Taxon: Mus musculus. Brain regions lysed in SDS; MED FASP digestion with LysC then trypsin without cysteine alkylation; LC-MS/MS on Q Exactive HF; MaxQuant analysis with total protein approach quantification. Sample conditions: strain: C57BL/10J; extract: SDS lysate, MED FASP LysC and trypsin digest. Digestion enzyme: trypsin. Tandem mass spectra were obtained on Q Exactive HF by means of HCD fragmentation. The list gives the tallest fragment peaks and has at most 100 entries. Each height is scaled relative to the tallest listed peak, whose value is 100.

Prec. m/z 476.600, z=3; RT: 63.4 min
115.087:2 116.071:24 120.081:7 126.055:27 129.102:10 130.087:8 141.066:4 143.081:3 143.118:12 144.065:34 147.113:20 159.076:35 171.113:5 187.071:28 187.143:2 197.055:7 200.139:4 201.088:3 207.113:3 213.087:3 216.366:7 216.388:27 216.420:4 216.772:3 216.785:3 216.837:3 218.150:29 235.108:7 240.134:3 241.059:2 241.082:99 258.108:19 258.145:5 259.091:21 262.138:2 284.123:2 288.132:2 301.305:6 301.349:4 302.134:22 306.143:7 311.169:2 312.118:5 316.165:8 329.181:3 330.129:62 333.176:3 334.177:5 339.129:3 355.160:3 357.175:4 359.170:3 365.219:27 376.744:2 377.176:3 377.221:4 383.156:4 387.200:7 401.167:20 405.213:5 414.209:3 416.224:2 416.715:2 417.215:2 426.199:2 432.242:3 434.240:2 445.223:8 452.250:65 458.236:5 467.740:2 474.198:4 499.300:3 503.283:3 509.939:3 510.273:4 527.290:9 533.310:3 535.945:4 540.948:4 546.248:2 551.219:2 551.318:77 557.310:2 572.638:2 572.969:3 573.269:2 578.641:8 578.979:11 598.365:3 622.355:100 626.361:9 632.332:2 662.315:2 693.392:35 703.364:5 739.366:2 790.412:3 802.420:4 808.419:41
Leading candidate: RDAALVVAEAVADK (90%)
Mods: none
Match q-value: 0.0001
Species: Mus musculus
Observed mass: 1426.778 Da
Annotation: y1 147.113; y1-H2O 129.102; b6 626.361; b5 527.290; y1-NH3 130.087; y7 703.364; y8 802.420; b5-NH3 510.273; y3 333.176; a5 499.300; a6 598.365; b4 414.209; y4 432.242; y5 503.283; y2 262.138; y6 632.332